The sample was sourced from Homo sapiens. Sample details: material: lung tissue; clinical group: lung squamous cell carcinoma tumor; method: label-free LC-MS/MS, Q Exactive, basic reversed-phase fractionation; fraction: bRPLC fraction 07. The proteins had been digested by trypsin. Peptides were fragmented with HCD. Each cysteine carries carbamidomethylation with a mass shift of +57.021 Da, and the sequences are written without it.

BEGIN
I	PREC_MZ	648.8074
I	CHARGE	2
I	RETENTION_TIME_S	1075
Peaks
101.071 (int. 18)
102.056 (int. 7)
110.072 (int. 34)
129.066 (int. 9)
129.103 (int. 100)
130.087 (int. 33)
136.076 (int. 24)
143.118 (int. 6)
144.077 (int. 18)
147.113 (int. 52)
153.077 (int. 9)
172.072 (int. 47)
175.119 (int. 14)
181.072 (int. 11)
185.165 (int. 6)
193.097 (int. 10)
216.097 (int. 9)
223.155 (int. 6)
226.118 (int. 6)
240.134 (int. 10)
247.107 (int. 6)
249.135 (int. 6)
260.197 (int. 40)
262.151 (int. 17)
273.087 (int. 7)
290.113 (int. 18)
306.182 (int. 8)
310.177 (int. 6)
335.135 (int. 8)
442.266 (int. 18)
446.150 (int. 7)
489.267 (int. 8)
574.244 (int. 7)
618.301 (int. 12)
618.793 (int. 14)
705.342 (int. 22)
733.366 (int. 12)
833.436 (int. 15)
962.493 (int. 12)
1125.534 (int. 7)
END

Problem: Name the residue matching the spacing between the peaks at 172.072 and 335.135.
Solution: Observed difference: 163.063. Matching residue: tyrosine (Y). Residue mass: 163.063.

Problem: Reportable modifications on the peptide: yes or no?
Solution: Yes. To report: carbamylation on the N-terminus.

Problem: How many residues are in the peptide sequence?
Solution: Its length is 10 residues.

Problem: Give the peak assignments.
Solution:
  129.103 y1-H2O
  147.113 y1
  172.072 b1
  260.197 y2
  130.087 y1-NH3
  136.076 immonium Y
  705.342 y6
  101.071 immonium Q
  144.077 a1
  833.436 y7
  489.267 y4
  335.135 b2
  102.056 immonium E
  446.150 internal SEND
  1125.534 y9

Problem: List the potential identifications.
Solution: (+43.01)-QYEKSENDLK
Match confidence: confident, 99%

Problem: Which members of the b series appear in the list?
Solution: b1 and b2.

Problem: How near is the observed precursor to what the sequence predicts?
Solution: We calculate m/z 648.8070, so the error is +0.7 ppm.

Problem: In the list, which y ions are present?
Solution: y1, y2, y4, y6, y7 and y9.